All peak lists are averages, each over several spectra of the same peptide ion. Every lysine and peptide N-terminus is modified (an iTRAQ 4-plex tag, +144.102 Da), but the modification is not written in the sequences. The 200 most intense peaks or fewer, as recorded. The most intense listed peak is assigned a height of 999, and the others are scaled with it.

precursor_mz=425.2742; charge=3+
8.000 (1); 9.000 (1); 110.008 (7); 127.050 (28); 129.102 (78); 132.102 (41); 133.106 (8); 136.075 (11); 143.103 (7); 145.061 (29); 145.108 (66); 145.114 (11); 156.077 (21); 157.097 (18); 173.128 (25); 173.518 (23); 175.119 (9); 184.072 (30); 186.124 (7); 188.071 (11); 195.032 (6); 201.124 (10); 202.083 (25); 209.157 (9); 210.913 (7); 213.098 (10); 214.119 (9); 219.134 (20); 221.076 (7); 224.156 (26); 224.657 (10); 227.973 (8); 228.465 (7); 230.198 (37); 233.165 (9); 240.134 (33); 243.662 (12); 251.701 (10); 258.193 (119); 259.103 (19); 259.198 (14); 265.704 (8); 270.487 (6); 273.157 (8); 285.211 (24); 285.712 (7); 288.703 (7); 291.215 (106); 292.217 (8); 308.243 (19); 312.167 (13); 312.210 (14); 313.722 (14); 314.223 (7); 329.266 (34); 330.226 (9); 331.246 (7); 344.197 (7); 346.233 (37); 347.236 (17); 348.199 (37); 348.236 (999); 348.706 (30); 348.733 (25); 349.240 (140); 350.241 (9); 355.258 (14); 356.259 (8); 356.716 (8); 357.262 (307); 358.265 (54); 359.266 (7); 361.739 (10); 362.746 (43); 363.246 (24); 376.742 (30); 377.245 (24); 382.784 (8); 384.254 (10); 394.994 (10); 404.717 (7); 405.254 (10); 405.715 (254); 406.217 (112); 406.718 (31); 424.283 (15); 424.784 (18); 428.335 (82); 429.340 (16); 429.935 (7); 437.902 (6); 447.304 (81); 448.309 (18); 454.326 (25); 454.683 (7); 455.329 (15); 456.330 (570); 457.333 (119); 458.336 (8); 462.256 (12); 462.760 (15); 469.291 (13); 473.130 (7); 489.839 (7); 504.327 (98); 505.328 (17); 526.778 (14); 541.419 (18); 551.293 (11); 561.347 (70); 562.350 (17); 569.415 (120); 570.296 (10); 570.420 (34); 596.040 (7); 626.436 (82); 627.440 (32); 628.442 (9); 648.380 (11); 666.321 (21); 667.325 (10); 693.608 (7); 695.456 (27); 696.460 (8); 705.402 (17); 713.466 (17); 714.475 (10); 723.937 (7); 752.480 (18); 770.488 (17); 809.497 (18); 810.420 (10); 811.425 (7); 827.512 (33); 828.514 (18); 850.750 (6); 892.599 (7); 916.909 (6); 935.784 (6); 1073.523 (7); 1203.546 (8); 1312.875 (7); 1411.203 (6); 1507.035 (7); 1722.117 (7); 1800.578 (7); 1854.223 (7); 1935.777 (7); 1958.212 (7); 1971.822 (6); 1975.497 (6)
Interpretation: LVVLGSGGVGK, probability 99%
Chemical formula: C52[13C]6H104N14[15N]2O15
Explained intensity: 71%
Backbone bonds with an ion: 10 of 10
Order not shown by the fragments: none
What each peak is: {"127.05": "int GS-H2O", "129.10": "int GV-CO", "145.06": "int GS", "145.11": "intact tag", "157.10": "int GV", "184.07": "int GSG-H2O", "202.08": "int GSG", "214.12": "int GGV", "224.16": "y3++", "224.66": "y3++ 13C", "230.20": "a1+", "258.19": "b1+", "259.10": "int GSGG", "259.20": "b1+ 13C", "291.22": "y1+", "292.22": "y1+ 13C", "329.27": "a2+", "330.23": "y2-H2O+", "344.20": "y7-H2O++", "348.24": "y2+", "349.24": "y2+ 13C", "350.24": "y2+ 13C2", "357.26": "b2+", "358.27": "b2+ 13C", "359.27": "b2+ 13C2", "428.34": "a3+", "429.34": "a3+ 13C", "447.30": "y3+", "448.31": "y3+ 13C", "456.33": "b3+", "457.33": "b3+ 13C", "458.34": "b3+ 13C2", "504.33": "y4+", "505.33": "y4+ 13C", "541.42": "a4+", "561.35": "y5+", "562.35": "y5+ 13C", "569.42": "b4+", "570.42": "b4+ 13C", "626.44": "b5+", "627.44": "b5+ 13C", "628.44": "b5+ 13C2", "648.38": "y6+", "695.46": "b6-H2O+", "696.46": "b6-H2O+ 13C", "705.40": "y7+", "713.47": "b6+", "714.48": "b6+ 13C", "752.48": "b7-H2O+", "770.49": "b7+", "809.50": "b8-H2O+", "827.51": "b8+", "828.51": "b8+ 13C"}

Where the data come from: The sample was taken from Plasmodium falciparum. The method of fragmentation was HCD.